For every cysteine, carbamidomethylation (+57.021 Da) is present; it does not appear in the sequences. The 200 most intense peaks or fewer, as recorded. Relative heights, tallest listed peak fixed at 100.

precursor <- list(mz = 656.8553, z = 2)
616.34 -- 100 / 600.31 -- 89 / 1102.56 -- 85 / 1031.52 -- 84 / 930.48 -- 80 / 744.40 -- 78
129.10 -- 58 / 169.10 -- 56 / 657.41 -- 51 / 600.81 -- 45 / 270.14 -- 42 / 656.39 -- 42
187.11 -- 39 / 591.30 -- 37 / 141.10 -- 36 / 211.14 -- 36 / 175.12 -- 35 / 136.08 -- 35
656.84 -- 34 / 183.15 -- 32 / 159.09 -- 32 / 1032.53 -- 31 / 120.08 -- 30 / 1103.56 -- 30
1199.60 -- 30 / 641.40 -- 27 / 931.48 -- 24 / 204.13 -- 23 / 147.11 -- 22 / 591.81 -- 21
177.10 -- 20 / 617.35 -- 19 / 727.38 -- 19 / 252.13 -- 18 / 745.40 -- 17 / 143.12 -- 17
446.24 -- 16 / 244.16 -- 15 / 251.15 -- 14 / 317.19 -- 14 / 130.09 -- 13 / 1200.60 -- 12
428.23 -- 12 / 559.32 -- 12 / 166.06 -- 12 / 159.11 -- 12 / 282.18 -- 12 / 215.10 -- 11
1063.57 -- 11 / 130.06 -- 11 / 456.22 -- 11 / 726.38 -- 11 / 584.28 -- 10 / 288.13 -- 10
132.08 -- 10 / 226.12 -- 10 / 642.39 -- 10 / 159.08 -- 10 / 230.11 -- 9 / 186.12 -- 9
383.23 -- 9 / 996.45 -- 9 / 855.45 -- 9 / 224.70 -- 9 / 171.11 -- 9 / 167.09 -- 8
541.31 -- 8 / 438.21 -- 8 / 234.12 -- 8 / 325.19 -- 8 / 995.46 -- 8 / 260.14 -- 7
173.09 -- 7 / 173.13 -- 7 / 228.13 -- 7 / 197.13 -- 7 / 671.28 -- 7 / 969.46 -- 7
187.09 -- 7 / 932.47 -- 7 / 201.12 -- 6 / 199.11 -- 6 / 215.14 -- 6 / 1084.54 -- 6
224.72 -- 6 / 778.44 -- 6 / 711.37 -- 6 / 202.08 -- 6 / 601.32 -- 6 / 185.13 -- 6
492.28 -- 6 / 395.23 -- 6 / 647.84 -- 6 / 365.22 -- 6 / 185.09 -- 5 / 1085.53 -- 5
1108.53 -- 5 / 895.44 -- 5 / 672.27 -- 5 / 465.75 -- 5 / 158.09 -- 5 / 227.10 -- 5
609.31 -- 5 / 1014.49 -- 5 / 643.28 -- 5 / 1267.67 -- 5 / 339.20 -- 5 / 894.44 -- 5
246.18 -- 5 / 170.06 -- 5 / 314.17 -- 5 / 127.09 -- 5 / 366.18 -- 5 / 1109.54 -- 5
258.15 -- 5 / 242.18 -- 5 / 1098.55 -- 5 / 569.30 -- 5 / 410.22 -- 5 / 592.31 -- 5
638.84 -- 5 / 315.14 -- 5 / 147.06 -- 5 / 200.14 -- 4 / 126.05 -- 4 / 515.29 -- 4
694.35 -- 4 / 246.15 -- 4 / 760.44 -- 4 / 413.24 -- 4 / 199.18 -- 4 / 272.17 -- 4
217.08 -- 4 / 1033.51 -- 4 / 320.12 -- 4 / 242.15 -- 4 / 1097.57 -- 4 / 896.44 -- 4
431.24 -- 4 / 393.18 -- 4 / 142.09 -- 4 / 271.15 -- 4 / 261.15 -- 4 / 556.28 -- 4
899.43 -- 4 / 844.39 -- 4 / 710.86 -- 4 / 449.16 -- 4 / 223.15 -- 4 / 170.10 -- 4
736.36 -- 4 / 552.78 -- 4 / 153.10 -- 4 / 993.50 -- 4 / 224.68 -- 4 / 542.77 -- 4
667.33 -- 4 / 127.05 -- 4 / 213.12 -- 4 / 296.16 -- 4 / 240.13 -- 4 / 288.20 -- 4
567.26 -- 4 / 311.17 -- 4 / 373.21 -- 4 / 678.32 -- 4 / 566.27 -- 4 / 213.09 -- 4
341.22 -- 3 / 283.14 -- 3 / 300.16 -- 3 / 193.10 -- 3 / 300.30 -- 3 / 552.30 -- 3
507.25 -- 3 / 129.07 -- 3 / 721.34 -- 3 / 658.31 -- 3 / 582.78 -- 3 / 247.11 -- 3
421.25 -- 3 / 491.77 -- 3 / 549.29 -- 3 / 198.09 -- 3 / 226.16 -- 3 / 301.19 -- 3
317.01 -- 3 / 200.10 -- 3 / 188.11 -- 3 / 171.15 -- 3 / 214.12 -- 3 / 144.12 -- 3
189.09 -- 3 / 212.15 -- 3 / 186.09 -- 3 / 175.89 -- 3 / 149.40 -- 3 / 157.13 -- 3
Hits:
* IPATWQGIEAAR	99%
Modifications: none; Molecular formula: C59H93N17O17; Calculated mass: 1311.6935 Da; Precursor mass error: +1.9 ppm; Bonds covered: 10 of 11; Order not fixed by the main ion series: E9-A10
Peaks accounted for: 175.12 is y1, 246.15 is y2, 446.24 is y4, 559.32 is y5, 616.34 is y6, 744.40 is y7, 930.48 is y8, 1031.52 is y9, 1102.56 is y10, 1199.60 is y11, 600.31 is y11++, 211.14 is b2, 282.18 is b3, 383.23 is b4, 158.09 is y1-NH3, 428.23 is y4-H2O, 541.31 is y5-H2O, 726.38 is y7-H2O, 1014.49 is y9-NH3, 591.30 is y11-H2O++, 365.22 is b4-H2O, 183.15 is a2, 647.84 is precursor-H2O++, 141.10 is int PA-CO, 143.12 is int GI-CO, 169.10 is int PA, 171.11 is int GI, 173.09 is int AT, 252.13 is int PAT-H2O, 260.14 is int TW-CO, 270.14 is int PAT, 288.13 is int TW, 296.16 is int IEA-H2O, 314.17 is int IEA, 315.14 is int WQ, 456.22 is int PATW, 584.28 is int PATWQ, 159.09 is W immonium, 144.12 is int GI-CO M+1, 170.10 is int PA M+1, 212.15 is b2 M+1, 271.15 is int PAT M+1, 591.81 is y11-H2O++ M+1, 592.31 is y11-H2O++ M+2, 600.81 is y11++ M+1, 601.32 is y11++ M+2, 617.35 is y6 M+1, 745.40 is y7 M+1, 931.48 is y8 M+1, 932.47 is y8 M+2, 1032.53 is y9 M+1, 1103.56 is y10 M+1

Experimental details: Sample origin: Arabidopsis thaliana. Conditions of this sample: material: anthers; time: flower stage 12-15; extract: immunoprecipitate. Digestion was done with trypsin. Note that the data were acquired on LTQ with HCD fragmentation.